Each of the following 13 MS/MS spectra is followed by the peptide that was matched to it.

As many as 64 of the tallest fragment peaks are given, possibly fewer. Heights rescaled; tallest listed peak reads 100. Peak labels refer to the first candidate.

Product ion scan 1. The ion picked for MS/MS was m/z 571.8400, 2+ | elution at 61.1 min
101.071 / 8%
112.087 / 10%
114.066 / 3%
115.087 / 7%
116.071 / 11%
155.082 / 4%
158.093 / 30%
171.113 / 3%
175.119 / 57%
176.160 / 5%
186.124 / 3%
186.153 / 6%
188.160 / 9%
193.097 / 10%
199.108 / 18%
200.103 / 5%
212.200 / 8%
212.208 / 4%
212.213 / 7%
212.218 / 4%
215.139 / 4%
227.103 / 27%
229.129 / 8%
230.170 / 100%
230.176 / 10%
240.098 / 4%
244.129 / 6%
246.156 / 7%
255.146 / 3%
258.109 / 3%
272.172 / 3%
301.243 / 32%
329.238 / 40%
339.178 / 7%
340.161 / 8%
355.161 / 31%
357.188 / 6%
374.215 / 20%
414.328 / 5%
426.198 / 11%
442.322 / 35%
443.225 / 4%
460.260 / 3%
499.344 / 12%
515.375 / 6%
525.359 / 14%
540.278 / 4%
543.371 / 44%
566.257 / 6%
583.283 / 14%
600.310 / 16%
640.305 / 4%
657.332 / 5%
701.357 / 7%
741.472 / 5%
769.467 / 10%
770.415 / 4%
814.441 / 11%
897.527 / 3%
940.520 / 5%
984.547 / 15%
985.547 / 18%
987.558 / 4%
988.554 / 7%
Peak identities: imm Q (101.071), imm R-NH3 (112.087), y1-NH3 (158.093), TP-CO internal (171.113), y1 (175.119), TP internal (199.108), QA internal (200.103), LT internal (215.139), PE internal (227.103), y2-NH3 (229.129), intact tag (230.170), EQ-H2O internal (240.098), y2 (246.156), EQ internal (258.109), a1 (301.243), b1 (329.238), PEQ internal (355.161), y3-NH3 (357.188), y3 (374.215), a2 (414.328), PEQA internal (426.198), b2 (442.322), a3 (515.375), b3-H2O (525.359), b3 (543.371), y5-NH3 (583.283), y5 (600.310), y6 (701.357), a5 (741.472), b5 (769.467), y7 (814.441), b6 (897.527)
Top hit: [TMT6plex]-VLTPEQAR (99%)

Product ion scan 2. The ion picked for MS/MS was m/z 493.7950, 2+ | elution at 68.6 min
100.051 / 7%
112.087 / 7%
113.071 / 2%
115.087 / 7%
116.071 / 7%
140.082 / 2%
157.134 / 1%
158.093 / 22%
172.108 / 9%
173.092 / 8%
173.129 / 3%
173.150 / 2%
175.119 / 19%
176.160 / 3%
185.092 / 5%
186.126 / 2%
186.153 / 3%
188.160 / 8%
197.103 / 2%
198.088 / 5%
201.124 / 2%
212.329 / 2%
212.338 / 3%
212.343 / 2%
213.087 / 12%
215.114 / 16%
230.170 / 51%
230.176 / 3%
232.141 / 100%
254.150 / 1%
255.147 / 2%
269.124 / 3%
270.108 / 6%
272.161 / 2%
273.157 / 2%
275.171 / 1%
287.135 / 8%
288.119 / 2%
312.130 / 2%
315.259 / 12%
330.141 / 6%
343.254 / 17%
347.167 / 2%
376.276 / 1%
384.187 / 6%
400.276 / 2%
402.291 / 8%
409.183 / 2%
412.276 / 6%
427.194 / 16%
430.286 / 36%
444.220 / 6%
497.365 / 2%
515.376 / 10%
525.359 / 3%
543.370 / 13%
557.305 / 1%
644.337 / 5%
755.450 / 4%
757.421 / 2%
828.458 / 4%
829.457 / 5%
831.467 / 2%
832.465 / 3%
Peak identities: imm R-NH3 (112.087), y1-NH3 (158.093), SL-CO internal (173.129), y1 (175.119), PD-CO internal (185.092), SL internal (201.124), PD internal (213.087), y2-NH3 (215.114), intact tag (230.170), y2 (232.141), PDG internal (270.108), a1 (315.259), y3-NH3 (330.141), b1 (343.254), y3 (347.167), a2 (402.291), b2-H2O (412.276), y4-NH3 (427.194), b2 (430.286), y4 (444.220), a3 (515.376), b3-H2O (525.359), b3 (543.370), y5 (557.305), y6 (644.337), b5 (755.450)
Top hit: [TMT6plex]-LSLPDGR (99%)

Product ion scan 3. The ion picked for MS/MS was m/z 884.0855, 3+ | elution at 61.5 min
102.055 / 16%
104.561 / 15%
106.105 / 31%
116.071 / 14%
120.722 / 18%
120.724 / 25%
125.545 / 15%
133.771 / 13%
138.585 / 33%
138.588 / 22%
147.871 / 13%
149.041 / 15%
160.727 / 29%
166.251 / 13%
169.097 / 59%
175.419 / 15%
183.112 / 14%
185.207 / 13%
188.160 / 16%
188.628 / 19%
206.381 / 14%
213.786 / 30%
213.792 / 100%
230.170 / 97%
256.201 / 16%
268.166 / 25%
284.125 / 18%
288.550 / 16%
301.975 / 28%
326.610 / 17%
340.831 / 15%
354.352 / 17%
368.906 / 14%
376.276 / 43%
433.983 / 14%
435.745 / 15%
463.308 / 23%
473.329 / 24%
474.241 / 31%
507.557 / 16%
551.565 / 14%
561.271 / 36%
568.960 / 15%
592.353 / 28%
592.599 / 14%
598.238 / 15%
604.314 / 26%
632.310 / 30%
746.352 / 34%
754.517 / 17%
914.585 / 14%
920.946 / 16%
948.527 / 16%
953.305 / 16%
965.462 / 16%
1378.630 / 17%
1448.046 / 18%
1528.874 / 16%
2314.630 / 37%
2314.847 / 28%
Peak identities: imm E (102.055), intact tag (230.170), y1 (376.276), y2 (463.308), b2 (474.241), b3 (561.271), y3 (592.353), a4 (604.314), b4 (632.310), b5 (746.352), y6 (965.462)
Top hit: [TMT6plex]-EDSANEQSADPAVAAEEDESK[TMT6plex] (90%)

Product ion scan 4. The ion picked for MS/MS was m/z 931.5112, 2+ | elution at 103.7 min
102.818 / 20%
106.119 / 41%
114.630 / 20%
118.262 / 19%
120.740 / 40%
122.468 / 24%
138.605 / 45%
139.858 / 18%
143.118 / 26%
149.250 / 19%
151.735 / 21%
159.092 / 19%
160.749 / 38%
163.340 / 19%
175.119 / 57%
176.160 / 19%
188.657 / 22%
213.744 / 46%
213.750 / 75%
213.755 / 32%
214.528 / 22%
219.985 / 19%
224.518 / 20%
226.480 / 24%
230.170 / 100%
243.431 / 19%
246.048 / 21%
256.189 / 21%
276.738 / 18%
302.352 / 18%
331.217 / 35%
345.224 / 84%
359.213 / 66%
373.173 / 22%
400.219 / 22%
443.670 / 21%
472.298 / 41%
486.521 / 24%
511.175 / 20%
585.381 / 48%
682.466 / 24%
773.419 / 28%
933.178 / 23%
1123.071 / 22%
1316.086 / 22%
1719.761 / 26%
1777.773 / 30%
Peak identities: y1 (175.119), intact tag (230.170), a1 (331.217), y3 (345.224), b1 (359.213), b2 (472.298), b3 (585.381), y7 (773.419)
Top hit: [TMT6plex]-EIIFEIDEALDGIR (90%)

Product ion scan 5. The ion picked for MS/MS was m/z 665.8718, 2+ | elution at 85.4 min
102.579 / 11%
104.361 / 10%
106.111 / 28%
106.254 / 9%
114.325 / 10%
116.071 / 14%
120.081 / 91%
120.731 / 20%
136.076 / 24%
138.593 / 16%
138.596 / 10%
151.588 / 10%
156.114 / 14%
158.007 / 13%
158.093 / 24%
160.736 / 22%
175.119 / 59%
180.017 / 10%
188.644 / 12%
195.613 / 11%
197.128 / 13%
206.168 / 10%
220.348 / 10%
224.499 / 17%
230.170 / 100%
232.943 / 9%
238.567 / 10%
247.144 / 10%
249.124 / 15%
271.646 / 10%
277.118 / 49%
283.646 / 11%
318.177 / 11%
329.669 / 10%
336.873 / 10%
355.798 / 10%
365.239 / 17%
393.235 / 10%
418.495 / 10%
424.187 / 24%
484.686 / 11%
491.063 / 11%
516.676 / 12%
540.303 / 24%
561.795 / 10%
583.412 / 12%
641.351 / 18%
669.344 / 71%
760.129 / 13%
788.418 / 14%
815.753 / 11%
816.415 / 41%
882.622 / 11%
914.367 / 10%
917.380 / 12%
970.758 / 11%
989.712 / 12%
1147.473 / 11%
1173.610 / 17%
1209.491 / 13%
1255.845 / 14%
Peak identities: imm F (120.081), imm Y (136.076), y1-NH3 (158.093), y1 (175.119), intact tag (230.170), a1 (365.239), b1 (393.235), FEF internal (424.187), b2 (540.303), a3 (641.351), b3 (669.344), a4 (788.418), b4 (816.415)
Top hit: [TMT6plex]-YFEFVQIR (90%)

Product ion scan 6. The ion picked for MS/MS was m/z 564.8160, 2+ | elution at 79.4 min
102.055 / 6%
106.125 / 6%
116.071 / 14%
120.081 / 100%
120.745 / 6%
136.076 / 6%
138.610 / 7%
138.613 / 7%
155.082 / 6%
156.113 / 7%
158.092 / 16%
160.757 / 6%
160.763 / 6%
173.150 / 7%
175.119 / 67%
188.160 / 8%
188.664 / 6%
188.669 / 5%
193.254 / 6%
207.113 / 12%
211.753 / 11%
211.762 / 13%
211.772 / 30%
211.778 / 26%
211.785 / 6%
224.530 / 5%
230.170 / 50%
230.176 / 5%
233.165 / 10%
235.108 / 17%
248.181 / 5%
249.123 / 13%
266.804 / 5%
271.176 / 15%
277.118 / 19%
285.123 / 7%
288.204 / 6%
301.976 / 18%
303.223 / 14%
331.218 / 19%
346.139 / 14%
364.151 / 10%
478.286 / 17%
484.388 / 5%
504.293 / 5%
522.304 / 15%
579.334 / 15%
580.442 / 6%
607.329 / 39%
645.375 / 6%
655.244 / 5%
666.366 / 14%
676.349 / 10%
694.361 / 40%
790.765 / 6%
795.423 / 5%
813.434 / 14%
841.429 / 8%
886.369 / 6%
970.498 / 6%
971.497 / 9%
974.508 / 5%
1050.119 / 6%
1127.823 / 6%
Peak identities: imm E (102.055), imm F (120.081), y1-NH3 (158.092), y1 (175.119), SF-CO internal (207.113), intact tag (230.170), SF internal (235.108), FE-CO internal (249.123), y2-NH3 (271.176), FE internal (277.118), y2 (288.204), a1 (303.223), b1 (331.218), FES-H2O internal (346.139), FES internal (364.151), b2 (478.286), y4-H2O (504.293), y4 (522.304), a3 (579.334), b3 (607.329), a4 (666.366), b4-H2O (676.349), b4 (694.361), a5 (813.434), b5 (841.429)
Top hit: [TMT6plex]-TFESFIR (98%)

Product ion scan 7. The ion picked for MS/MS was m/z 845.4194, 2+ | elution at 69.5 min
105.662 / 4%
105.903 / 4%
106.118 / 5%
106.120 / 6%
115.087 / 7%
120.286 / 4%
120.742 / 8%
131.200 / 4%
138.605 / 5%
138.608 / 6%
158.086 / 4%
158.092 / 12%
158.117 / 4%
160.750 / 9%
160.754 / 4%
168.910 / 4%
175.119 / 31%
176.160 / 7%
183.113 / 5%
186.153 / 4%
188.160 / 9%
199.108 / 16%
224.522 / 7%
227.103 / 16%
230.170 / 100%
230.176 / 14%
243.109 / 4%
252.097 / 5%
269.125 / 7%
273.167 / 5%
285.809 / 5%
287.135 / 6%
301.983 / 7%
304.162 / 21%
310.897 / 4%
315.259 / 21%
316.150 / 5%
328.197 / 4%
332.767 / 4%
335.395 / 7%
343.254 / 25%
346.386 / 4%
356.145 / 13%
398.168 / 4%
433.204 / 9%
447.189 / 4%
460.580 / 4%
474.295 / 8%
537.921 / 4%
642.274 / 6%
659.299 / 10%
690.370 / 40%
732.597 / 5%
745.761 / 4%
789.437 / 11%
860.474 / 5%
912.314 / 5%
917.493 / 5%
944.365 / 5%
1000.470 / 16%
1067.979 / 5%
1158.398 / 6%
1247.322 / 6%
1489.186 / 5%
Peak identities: y1-NH3 (158.092), y1 (175.119), intact tag (230.170), AGN internal (243.109), GNP internal (269.125), y2-NH3 (287.135), y2 (304.162), a1 (315.259), TDV internal (316.150), b1 (343.254), PEE internal (356.145), GNPE internal (398.168), y3 (433.204), MTDV internal (447.189), b2 (474.295), y5-NH3 (642.274), y5 (659.299), b4 (690.370), b5 (789.437), b6 (860.474), b7 (917.493), y9 (1000.470)
Top hit: [TMT6plex]-LMTDVAGNPEEER (99%)

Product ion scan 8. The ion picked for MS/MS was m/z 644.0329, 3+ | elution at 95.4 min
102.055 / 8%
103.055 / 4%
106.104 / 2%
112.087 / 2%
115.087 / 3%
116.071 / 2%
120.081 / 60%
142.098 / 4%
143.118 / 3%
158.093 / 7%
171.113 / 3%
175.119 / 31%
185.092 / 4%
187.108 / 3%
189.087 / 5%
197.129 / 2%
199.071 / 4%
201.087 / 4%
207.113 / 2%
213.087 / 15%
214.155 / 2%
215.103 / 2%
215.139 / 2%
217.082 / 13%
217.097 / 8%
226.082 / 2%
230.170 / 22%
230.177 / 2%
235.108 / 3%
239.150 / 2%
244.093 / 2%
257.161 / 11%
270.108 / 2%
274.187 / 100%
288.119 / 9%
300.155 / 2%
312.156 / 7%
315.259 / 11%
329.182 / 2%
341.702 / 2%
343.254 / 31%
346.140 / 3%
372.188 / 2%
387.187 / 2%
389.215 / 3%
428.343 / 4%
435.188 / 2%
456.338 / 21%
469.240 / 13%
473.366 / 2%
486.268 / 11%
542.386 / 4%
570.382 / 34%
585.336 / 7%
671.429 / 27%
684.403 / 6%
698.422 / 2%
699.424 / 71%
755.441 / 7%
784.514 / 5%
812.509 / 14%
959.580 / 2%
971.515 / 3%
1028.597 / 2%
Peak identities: imm E (102.055), imm R-NH3 (112.087), imm F (120.081), AV-CO internal (143.118), y1-NH3 (158.093), AV internal (171.113), y1 (175.119), PD-CO internal (185.092), DV-CO internal (187.108), SE-CO internal (189.087), VP internal (197.129), SE-H2O internal (199.071), EA internal (201.087), FS-CO internal (207.113), PD internal (213.087), DV internal (215.103), SE internal (217.082), FS-H2O internal (217.097), NE-H2O internal (226.082), intact tag (230.170), FS internal (235.108), NE internal (244.093), y2-NH3 (257.161), SEA-H2O internal (270.108), y2 (274.187), SEA internal (288.119), EAV internal (300.155), VPD internal (312.156), a1 (315.259), b1 (343.254), y3-NH3 (372.188), SEAV internal (387.187), y3 (389.215), a2 (428.343), FSEA internal (435.188), b2 (456.338), y4-NH3 (469.240), y4 (486.268), a3 (542.386), b3 (570.382), y5 (585.336), a4 (671.429), y6 (684.403), b4 (699.424), y7 (755.441), a5 (784.514), b5 (812.509), b6 (959.580), y9 (971.515), b7-H2O (1028.597)
Top hit: [TMT6plex]-LINEIFSEAVVPDVR (99%)

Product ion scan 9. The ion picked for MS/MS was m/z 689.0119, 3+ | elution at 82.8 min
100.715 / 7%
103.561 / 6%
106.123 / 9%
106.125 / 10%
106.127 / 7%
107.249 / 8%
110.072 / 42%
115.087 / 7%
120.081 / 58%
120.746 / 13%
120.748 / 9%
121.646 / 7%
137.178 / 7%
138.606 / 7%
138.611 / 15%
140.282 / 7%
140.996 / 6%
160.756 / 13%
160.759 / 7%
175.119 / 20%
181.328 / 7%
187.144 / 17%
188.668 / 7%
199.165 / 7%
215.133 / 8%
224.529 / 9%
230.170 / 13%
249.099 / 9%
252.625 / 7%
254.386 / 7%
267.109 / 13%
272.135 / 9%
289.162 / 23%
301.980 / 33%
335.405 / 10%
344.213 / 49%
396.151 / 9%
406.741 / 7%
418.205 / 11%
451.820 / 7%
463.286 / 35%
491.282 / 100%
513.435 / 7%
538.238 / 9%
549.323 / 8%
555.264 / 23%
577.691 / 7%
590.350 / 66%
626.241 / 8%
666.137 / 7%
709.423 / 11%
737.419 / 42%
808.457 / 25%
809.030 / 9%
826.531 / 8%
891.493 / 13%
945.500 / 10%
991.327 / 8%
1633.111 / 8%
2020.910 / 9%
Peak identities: imm H (110.072), imm F (120.081), y1 (175.119), intact tag (230.170), EH-H2O internal (249.099), EH internal (267.109), y2-NH3 (272.135), y2 (289.162), b1 (344.213), EEH internal (396.151), y3 (418.205), a2 (463.286), b2 (491.282), y4-NH3 (538.238), y4 (555.264), b3 (590.350), a4 (709.423), b4 (737.419), b5 (808.457), b6-H2O (891.493)
Top hit: [TMT6plex]-NFVFATLTEEEHENR (99%)

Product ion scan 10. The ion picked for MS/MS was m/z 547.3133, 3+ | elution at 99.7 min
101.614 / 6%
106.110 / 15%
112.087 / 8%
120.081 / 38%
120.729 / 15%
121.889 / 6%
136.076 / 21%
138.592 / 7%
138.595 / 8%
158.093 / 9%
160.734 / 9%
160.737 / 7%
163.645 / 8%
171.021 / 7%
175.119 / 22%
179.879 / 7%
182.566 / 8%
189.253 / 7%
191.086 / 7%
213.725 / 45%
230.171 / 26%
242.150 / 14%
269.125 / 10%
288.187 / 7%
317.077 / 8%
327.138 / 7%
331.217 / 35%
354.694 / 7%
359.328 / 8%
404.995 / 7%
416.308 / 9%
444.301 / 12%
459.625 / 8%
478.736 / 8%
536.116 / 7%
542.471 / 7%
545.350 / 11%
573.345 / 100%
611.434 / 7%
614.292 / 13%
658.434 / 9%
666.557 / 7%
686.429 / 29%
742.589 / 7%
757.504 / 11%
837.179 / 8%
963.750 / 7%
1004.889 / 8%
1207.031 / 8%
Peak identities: imm R-NH3 (112.087), imm F (120.081), imm Y (136.076), y1-NH3 (158.093), y1 (175.119), intact tag (230.171), LQ internal (242.150), b1 (331.217), a2 (416.308), b2 (444.301), a3 (545.350), b3 (573.345), y4 (614.292), a4 (658.434), b4 (686.429)
Top hit: [TMT6plex]-TIELVLQYFER (98%)

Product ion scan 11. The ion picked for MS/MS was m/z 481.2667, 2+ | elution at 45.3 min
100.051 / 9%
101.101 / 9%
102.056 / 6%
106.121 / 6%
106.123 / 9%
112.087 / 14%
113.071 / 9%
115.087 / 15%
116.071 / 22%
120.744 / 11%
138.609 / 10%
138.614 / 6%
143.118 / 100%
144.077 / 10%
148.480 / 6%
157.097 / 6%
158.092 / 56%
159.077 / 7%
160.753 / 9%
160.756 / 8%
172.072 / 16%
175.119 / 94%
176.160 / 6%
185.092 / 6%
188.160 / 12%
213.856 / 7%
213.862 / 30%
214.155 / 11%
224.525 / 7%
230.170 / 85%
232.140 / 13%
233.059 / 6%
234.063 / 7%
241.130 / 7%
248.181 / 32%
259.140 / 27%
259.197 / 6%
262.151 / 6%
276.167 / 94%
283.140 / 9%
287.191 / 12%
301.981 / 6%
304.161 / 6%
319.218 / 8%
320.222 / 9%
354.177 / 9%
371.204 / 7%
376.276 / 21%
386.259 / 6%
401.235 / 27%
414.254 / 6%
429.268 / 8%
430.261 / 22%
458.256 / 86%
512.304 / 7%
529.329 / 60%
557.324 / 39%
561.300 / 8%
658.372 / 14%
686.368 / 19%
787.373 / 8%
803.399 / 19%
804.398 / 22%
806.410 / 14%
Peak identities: imm E (102.056), imm R-NH3 (112.087), y1-NH3 (158.092), y1 (175.119), intact tag (230.170), y2-NH3 (259.140), a1 (259.197), y2 (276.167), b1 (287.191), b2 (401.235), a3 (430.261), b3 (458.256), a4 (529.329), b4 (557.324), y5 (561.300), a5 (658.372), b5 (686.368)
Top hit: [TMT6plex]-GNGVETR (98%)

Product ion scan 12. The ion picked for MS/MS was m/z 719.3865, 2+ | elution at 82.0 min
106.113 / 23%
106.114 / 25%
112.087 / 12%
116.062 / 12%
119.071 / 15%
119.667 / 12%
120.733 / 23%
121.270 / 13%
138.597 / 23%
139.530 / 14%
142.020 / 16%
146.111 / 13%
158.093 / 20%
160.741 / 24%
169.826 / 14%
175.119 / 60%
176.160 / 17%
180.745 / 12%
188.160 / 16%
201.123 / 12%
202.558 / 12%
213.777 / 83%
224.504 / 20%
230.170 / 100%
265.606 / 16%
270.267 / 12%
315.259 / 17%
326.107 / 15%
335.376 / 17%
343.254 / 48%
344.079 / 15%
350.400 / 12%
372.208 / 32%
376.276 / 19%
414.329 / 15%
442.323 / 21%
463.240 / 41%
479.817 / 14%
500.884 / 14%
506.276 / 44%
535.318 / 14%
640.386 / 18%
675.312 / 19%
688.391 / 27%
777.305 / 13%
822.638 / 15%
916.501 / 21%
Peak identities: imm R-NH3 (112.087), y1-NH3 (158.093), y1 (175.119), intact tag (230.170), a1 (315.259), b1 (343.254), a2 (414.329), b2 (442.323), b4 (688.391), b6 (916.501)
Top hit: [TMT6plex]-LVMDLDISM[Oxidation]R (85%); [TMT6plex]-LVM[Oxidation]DLDISMR (10%)
Too few site-determining ions to place the modification firmly.

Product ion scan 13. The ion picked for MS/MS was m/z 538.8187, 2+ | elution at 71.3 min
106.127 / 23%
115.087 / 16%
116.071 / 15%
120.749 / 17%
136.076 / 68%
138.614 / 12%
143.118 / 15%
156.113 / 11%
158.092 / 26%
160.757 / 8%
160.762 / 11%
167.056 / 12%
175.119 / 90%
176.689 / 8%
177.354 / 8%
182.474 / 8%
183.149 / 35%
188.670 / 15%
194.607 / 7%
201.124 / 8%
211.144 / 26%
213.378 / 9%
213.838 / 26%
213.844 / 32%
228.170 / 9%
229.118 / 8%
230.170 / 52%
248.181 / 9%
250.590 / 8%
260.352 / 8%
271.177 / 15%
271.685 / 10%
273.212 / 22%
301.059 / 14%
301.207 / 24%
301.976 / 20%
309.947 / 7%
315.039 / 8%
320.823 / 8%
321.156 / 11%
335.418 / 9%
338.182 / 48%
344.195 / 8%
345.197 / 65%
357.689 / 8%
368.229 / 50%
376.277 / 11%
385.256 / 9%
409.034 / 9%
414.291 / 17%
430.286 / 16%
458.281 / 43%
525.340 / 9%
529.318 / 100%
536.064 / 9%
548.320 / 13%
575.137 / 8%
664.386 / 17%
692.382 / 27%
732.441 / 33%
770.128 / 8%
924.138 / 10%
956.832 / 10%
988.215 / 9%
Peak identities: imm Y (136.076), y1-NH3 (158.092), y1 (175.119), PL-CO internal (183.149), PL internal (211.144), intact tag (230.170), y2-NH3 (271.177), b1 (345.197), y3-NH3 (368.229), y3 (385.256), a2 (430.286), b2 (458.281), b3 (529.318), y4 (548.320), a4 (664.386), b4 (692.382), y6 (732.441)
Top hit: [TMT6plex]-DIAYPLR (90%)

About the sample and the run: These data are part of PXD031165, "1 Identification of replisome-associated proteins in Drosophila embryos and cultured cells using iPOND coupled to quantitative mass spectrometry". Derived from Drosophila melanogaster. EdU pulse (about 10 min) or thymidine chase (30 min), formaldehyde fixation, click biotinylation, streptavidin capture; trypsin digestion, TMT10plex labelling, MudPIT LC-MS/MS on Exploris 480 (embryos) or Q Exactive HF (S2 cells), Proteome Discoverer search results. Sample details: material: whole embryos; time: 3-5 h after egg laying (post-MZT); extract: iPOND streptavidin pull-down of EdU-labelled nascent chromatin; multiplexed conditions: EdU pulse and thymidine chase replicates. The peptides come from proteins digested with trypsin. Ions fragmented via HCD.